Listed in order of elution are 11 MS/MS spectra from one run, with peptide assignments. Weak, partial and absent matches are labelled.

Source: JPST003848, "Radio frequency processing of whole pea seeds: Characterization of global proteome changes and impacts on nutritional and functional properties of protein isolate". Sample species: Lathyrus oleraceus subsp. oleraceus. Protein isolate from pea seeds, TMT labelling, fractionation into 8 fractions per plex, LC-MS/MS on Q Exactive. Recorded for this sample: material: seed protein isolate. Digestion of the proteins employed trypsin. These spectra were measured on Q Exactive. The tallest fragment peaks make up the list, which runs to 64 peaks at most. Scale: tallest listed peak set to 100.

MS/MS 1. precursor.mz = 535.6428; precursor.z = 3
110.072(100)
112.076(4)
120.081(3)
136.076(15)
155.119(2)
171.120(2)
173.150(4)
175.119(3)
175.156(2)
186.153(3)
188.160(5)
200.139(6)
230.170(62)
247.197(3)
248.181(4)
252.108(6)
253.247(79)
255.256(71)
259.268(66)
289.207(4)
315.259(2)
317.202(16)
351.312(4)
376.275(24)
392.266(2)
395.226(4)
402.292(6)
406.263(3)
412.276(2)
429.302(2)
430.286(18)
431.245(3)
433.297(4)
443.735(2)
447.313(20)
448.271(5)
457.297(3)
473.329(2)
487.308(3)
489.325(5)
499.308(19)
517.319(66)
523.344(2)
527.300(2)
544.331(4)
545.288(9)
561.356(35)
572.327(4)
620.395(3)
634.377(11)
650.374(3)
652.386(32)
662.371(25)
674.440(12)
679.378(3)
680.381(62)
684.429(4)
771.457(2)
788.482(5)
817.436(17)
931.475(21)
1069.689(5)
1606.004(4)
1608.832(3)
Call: [+229.1629]-SISYHNINAK[+229.1629] (secure, 99%)
Molecular formula: C66[13C]8H119N17[15N]2O20
Calculated mass: 1603.9088 Da
Bond coverage: 9 of 9
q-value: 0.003
Protein: p54 protein (p54, O49927)
Protein positions: 378-387
Ion assignments:
imm(H) 110.072
b3 517.319
b4 680.381
whole tag 230.170
y3 561.356
a4 652.386
b4-H2O 662.371
y1 376.275
b6 931.475
y2 447.313
b3-H2O 499.308
b2 430.286
b5 817.436
b1 317.202
imm(Y) 136.076
y4 674.440
int HN 252.108
a2 402.292
a3 489.325
y5 788.482
a1 289.207
y3-NH3 544.331
b2-H2O 412.276
y5-NH3 771.457
y2-H2O 429.302

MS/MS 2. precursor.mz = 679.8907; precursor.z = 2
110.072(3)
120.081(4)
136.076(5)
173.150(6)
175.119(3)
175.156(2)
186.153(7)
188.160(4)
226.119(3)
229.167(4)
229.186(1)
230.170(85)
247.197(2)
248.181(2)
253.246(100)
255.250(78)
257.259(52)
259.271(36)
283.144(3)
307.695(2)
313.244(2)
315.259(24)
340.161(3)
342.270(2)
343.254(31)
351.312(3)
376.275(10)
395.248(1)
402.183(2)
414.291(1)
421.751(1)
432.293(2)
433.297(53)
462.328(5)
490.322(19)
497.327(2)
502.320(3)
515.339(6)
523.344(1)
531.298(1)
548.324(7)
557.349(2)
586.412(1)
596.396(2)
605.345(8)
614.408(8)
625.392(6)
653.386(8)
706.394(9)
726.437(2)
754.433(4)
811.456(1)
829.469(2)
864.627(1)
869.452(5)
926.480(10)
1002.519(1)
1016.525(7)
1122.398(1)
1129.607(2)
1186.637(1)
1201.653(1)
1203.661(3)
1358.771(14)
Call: [+229.1629]-IFYTGN[+0.9840]GK[+229.1629] (secure, 99%)
Molecular formula: C58[13C]8H101N11[15N]2O17
Calculated mass: 1357.7647 Da
Bond coverage: 7 of 7
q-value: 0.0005
Ion assignments:
whole tag 230.170
y2 433.297
b1 343.254
a1 315.259
b2 490.322
prec 1358.771
y1 376.275
b6 926.480
y5 706.394
b3 653.386
y4 605.345
y7 1016.525
y3 548.324
a3 625.392
a2 462.328
y6 869.452
imm(Y) 136.076
imm(F) 120.081
b4 754.433
a4 726.437
y3-NH3 531.298
b5 811.456

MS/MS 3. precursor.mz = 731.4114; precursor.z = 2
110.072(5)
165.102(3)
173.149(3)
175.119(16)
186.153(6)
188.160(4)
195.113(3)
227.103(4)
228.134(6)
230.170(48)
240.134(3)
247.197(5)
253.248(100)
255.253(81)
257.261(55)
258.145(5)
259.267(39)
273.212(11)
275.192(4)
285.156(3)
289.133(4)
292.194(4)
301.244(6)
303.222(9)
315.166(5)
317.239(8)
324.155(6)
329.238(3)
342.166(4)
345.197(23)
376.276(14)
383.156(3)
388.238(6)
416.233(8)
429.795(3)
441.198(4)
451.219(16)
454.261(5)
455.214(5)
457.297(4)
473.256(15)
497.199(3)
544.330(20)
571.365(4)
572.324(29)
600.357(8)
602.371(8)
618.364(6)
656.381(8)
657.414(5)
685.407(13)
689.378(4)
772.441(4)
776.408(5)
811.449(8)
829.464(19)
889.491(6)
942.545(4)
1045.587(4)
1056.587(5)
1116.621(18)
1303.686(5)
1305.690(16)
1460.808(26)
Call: [+229.1629]-DAGVISGLNVMR as its M+1 isotope (secure, 99%)
Molecular formula: C59[13C]4H110N17[15N]O19S
Calculated mass: 1459.8020 Da
Bond coverage: 10 of 11
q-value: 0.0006
Protein: Heat shock cognate 70 kDa protein 2 (KIW84_075943, A0A9D4VXS2)
Protein positions: 164-175
Ion assignments:
whole tag 230.170
b4 572.324
prec 1460.808
b1 345.197
a4 544.330
b7 829.464
y11 1116.621
y1 175.119
b3 473.256
b5 685.407
b2 416.233
b7-H2O 811.449
int AGV 228.134
a2 388.238
y8 889.491
int ISG 258.145
b9 1056.587
y7 776.408
a5 657.414
b6 772.441
y6 689.378
b8 942.545
y10 1045.587
y2-NH3 289.133
int ISG-H2O 240.134
int GLN 285.156

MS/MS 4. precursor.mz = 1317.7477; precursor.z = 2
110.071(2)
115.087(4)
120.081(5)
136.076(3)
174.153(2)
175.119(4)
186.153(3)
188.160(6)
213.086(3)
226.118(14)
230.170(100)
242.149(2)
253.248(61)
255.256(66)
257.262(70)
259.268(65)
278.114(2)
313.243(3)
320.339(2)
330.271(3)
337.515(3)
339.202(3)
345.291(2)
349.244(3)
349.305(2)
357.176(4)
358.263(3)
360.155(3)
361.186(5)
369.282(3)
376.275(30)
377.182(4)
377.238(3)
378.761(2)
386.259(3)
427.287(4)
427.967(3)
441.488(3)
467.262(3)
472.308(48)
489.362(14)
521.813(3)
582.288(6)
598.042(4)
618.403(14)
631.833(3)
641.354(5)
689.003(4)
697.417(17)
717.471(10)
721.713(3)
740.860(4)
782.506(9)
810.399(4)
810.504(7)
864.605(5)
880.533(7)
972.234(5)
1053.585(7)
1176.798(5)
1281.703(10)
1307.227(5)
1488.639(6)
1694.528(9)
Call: [+229.1629]-KNPQLQDLDIFVNYVEIK[+229.1629] (favoured, 70%) / K[+229.1629]NPQLQDLDIFVNYVEIK[+229.1629] (outside chance, 25%)
The fragments leave the site open.
Ion assignments under the best match:
whole tag 230.170
b2 472.308
y1 376.275
b4 697.417
y2 489.362
y3 618.403
b9 1281.703
y4 717.471
a5 782.506
y5 880.533
b7 1053.585
b5 810.504
int PQLQD 582.288
imm(F) 120.081
int FVN 361.186
b9++ 641.354
int LQD 357.176
int VNY 377.182
int PQL 339.202
b1 358.263
imm(Y) 136.076
a1 330.271
int PQLQ 467.262

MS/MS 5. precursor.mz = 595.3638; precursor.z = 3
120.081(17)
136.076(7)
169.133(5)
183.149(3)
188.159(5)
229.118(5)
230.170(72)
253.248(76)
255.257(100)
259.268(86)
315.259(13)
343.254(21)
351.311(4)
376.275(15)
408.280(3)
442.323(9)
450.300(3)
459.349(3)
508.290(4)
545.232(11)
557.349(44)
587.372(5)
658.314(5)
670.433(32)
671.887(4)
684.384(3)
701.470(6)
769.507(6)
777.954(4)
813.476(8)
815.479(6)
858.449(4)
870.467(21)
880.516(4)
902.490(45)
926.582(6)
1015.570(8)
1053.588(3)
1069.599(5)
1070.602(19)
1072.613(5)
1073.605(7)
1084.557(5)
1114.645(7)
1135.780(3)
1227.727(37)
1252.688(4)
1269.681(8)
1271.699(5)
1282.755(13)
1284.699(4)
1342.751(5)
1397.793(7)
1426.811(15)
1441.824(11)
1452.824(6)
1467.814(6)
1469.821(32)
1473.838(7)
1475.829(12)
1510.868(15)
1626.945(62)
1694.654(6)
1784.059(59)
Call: no confident match

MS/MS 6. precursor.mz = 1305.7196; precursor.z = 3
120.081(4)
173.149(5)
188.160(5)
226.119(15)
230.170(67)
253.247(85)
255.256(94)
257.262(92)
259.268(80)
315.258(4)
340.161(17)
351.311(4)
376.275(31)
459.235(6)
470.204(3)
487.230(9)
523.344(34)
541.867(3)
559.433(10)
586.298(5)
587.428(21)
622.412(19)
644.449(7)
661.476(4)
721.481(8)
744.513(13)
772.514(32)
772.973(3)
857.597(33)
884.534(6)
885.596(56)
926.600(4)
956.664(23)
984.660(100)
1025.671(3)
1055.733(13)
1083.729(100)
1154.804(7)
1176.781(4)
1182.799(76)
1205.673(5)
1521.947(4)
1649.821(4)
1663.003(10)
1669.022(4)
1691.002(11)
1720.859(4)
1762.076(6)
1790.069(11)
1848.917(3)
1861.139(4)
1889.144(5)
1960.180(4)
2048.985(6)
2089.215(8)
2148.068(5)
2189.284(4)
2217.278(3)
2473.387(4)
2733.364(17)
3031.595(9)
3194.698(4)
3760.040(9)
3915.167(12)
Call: [+229.1629]-K[+229.1629]GQLVVVPQNFVVAEQAGEEEGLEYVVFK[+229.1629] and a sodium ion in place of a proton (+21.982 Da), position not fixed by the fragments (probable, 90%)
Ion assignments:
b6 1083.729
b5 984.660
b7 1182.799
whole tag 230.170
b4 885.596
y2 523.344
a4 857.597
b3 772.514
y1 376.275
a5 956.664
b1 587.428
y3 622.412
y22 2733.364
int PQN 340.161
int PQ 226.119
a6 1055.733
a3 744.513
prec 3915.167
a1 559.433
int PQNF 487.230
b24 3031.595
y4 721.481
a7 1154.804
b2 644.449
y16 2048.985
y8 1205.673
int PQNFV 586.298
y17 2148.068
b10 1521.947
y13 1720.859
imm(F) 120.081
b11 1669.022
b25 3194.698
y12 1649.821
y14 1848.917

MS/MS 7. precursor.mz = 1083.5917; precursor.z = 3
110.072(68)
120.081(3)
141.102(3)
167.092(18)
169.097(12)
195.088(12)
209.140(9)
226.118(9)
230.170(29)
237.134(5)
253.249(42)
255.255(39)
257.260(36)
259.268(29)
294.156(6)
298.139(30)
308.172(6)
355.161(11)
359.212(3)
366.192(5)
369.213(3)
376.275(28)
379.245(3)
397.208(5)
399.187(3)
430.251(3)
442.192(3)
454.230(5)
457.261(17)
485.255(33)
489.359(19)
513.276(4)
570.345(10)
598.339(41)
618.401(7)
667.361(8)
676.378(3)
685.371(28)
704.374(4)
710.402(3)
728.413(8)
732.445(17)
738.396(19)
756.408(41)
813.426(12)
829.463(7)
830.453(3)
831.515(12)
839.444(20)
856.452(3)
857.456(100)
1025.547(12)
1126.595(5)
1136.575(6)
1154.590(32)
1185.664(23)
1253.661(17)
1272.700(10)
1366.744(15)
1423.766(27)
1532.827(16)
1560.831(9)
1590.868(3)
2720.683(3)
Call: [+229.1629]-D[-18.0106]SAISATPAEVLGHVFGLSPQEVNELK[+229.1629] (uncertain, 50%) / [+229.1629]-DS[-18.0106]AISATPAEVLGHVFGLSPQEVNELK[+229.1629] (uncertain, 40%)
The fragments leave the site open.
Protein: Cupin type-1 domain-containing protein (KIW84_032049, A0A9D4XTC5)
Protein positions: 517-543
Ion assignments under the best match:
b7 857.456
imm(H) 110.072
b6 756.408
b4 598.339
b3 485.255
b10 1154.590
int PAE 298.139
whole tag 230.170
y1 376.275
b5 685.371
b13 1423.766
y8 1185.664
b7-H2O 839.444
b6-H2O 738.396
y2 489.359
int GH-CO 167.092
a3 457.261
b11 1253.661
y4 732.445
a14 1532.827
b12 1366.744
int PA 169.097
y5 831.515
b9 1025.547
int GH 195.088
int PQE 355.161
a4 570.345
y9 1272.700
b14 1560.831
int HV-CO 209.140
int PQ 226.118
a6 728.413
b5-H2O 667.361
a7 829.463
y3 618.401
int GHV 294.156
b10-H2O 1136.575
int LGH 308.172
int HV 237.134
int PQEV 454.230
a10 1126.595
int PAEV 397.208
b15++ 830.453
imm(F) 120.081
int SPQE 442.192
int PA-CO 141.102
int TPAE 399.187

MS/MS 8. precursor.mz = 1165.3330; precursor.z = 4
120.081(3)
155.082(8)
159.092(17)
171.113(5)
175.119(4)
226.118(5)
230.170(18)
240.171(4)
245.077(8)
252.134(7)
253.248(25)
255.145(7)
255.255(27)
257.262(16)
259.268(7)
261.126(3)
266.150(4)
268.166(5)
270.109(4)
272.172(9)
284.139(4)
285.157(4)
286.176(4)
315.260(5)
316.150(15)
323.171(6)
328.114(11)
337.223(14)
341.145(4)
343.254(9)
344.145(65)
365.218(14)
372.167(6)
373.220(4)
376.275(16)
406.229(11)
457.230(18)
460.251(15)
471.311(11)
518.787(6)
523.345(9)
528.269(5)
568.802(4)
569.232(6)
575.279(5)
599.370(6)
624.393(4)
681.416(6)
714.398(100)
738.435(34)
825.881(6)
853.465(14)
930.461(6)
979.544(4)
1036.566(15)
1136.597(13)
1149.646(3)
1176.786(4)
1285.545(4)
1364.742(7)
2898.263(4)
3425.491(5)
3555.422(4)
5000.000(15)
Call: [+229.1629]-LQQDPPAGISGAPQDNNIM[+15.9949]LWNAVIFGPDDTPWDGGTFK[+229.1629] as its M+1 isotope (outside chance, 35%) / [+229.1629]-LQQDPPAGISGAPQDNNIMLW[+15.9949]NAVIFGPDDTPWDGGTFK[+229.1629] as its M+1 isotope (outside chance, 15%) / [+229.1629]-LQQDPPAGISGAPQDN[+0.9840]NIM[+15.9949]LWNAVIFGPDDTPWDGGTFK[+229.1629] (outside chance, 5%) / [+229.1629]-LQQDPPAGISGAPQDNNIM[+15.9949]LWN[+0.9840]AVIFGPDDTPWDGGTFK[+229.1629] (outside chance, 5%) / another sequence or form (uncertain, 40%)
Ion assignments under the best match:
b4 714.398
y5 738.435
whole tag 230.170
imm(W) 159.092
y1 376.275
b8 1036.566
y6 853.465
y8 1136.597
int PDD 328.114
b2 471.311
y2 523.345
b1 343.254
b12 1364.742
y4 681.416
int WNA 372.167
int PPAG 323.171
b3 599.370
int PQDNN 569.232
a1 315.260
int PAG 226.118
int GPD 270.109
int QDP 341.145
y8++ 568.802
b7 979.544
int PPA 266.150
y3 624.393
int NAV 285.157
b9 1149.646
imm(F) 120.081

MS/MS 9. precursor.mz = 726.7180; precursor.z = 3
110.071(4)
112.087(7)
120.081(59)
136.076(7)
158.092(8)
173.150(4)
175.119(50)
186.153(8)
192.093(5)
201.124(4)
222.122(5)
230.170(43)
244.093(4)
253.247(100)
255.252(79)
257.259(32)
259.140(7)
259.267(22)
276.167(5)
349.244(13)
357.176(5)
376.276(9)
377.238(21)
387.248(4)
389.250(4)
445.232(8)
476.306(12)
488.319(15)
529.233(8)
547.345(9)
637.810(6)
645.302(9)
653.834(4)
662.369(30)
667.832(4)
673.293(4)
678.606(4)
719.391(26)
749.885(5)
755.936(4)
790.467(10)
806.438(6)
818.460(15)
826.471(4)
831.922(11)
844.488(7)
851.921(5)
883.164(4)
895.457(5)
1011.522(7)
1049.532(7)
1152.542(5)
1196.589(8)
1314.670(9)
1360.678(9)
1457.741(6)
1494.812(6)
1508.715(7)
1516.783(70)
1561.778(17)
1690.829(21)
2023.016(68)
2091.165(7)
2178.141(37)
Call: [+229.1629]-FVADGVFFAELNEVLTR, carrying a sodium ion in place of a proton (+21.982 Da) at an undetermined site (probable, 90%)
Ion assignments:
y13 1516.783
imm(F) 120.081
y1 175.119
whole tag 230.170
prec 2178.141
b4 662.369
b5 719.391
b1 377.238
b13 1690.829
b12 1561.778
y4 488.319
b6 818.460
a1 349.244
b2 476.306
a6 790.467
y11 1360.678
b3 547.345
y10-NH3 1196.589
y1-NH3 158.092
y7 844.488
y9-NH3 1049.532
imm(R-NH3) 112.087
y2-NH3 259.140
y15++ 851.921
y2 276.167
int LNE 357.176
y13-H2O++ 749.885
y7-H2O 826.471
int NE 244.093
y3 389.250

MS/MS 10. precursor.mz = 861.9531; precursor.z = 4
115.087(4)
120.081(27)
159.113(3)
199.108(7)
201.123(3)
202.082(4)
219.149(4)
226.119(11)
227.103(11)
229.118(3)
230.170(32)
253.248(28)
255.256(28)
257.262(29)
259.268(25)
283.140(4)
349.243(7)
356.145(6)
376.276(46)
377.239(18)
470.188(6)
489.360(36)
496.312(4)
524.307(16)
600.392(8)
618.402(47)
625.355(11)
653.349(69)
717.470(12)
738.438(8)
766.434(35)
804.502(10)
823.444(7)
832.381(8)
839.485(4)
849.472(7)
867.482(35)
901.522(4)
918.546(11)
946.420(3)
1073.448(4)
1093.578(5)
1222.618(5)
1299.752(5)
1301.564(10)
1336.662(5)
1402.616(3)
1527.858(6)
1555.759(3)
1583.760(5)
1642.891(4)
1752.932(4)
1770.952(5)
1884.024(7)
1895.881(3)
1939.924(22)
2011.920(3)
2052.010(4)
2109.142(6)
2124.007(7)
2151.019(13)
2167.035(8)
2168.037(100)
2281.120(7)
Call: [+229.1629]-FFEITPEENPQLQDLDIFVNSVEIK[+229.1629] plus a sodium ion in place of a proton (+21.982 Da), site not determined (probable, 90%)
Protein: Cupin type-1 domain-containing protein (KIW84_056125, A0A9D5AGJ1)
Protein positions: 270-294
Ion assignments:
b16 2168.037
b3 653.349
y3 618.402
y1 376.276
y2 489.360
b4 766.434
b5 867.482
whole tag 230.170
imm(F) 120.081
b1 377.239
b2 524.307
b16-NH3 2151.019
y4 717.470
y6 918.546
int PQ 226.119
int PE 227.103
a3 625.355
y5 804.502
y3-H2O 600.392
a4 738.438
int TP 199.108
b17 2281.120
y14 1884.024
b5-H2O 849.472
a1 349.243
int PEE 356.145
y16 2109.142
y11 1527.858
int PEEN 470.188
b8 1222.618
b7 1093.578
y13 1770.952
b9 1336.662
y6-NH3 901.522
a5 839.485
y12 1642.891
y13-H2O 1752.932
int NS 202.082
a2 496.312
int DL-CO 201.123
int DL 229.118

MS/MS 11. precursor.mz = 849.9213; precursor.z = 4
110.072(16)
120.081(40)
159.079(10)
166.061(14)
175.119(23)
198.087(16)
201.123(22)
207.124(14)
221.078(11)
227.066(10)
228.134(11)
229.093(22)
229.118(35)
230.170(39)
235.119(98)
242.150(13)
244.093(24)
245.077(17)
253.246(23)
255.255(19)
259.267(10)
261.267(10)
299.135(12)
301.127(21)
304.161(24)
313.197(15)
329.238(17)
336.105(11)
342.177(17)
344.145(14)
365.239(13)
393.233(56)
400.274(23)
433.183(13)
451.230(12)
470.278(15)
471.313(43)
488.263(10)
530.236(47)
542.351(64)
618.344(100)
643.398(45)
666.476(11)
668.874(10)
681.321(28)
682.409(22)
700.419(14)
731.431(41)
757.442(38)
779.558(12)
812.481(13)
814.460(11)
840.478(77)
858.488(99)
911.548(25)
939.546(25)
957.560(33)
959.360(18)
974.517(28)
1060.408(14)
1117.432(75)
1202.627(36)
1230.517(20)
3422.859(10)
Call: [+229.1629]-YPQLQDLDLFVSC[+45.9877]VEINEGALMLPHYN (probable, 90%)
Ion assignments:
b3 618.344
b1 393.233
y4 530.236
b4 731.431
imm(F) 120.081
whole tag 230.170
b8 1202.627
b6 974.517
imm(H) 110.072
int DLD 344.145
a1 365.239
int GAL 242.150
y3 433.183
int VSC[+45.9877] 336.105